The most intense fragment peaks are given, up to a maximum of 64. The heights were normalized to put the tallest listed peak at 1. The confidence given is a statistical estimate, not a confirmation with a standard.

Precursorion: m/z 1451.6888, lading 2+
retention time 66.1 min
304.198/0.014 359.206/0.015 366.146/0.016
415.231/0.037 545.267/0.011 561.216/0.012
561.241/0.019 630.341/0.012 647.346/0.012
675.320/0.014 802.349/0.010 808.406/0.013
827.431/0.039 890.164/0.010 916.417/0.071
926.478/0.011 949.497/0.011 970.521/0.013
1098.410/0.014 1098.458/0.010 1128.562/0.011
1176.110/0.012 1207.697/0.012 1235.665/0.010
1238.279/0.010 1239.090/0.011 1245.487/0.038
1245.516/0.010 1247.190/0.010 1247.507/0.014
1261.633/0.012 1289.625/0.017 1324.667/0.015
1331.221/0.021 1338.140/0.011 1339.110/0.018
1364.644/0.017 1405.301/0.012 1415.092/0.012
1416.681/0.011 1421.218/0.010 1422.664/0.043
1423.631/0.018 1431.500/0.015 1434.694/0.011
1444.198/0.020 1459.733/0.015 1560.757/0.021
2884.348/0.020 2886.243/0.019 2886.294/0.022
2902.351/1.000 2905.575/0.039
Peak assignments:
- y4, 415.23
- y5-NH3, 545.27
- b5, 561.24
- b8, 916.42
- y9, 1098.46
- y10, 1245.52
- a11, 1261.63
- b11, 1289.63
- y23²⁺, 1338.14
- b13, 1459.73
Candidate sequences:
* VQM(ox)DAIQNPLYGLVVFC(cam)TDC(cam)FGPNK [90%]
Elemental formula: C128H196N32O39S3
Monoisotopic mass: 2901.3500 Da
Precursor error: +4.5 ppm
Bond coverage: 8 of 24
Protein: Fibrobacter succinogenes major paralogous domain-containing protein (D1632_06130, A0A3M7LB12)
Taxon: Chryseobacterium nematophagum

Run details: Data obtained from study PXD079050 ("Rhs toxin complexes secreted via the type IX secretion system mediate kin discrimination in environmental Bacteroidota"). Derived from Chryseobacterium nematophagum. Experimental condition: material: culture supernatant (secreted proteins); genotype: wild type; time: overnight culture; extract: TCA precipitation. Digestion was done with trypsin. The instrument in this experiment was timsTOF HT.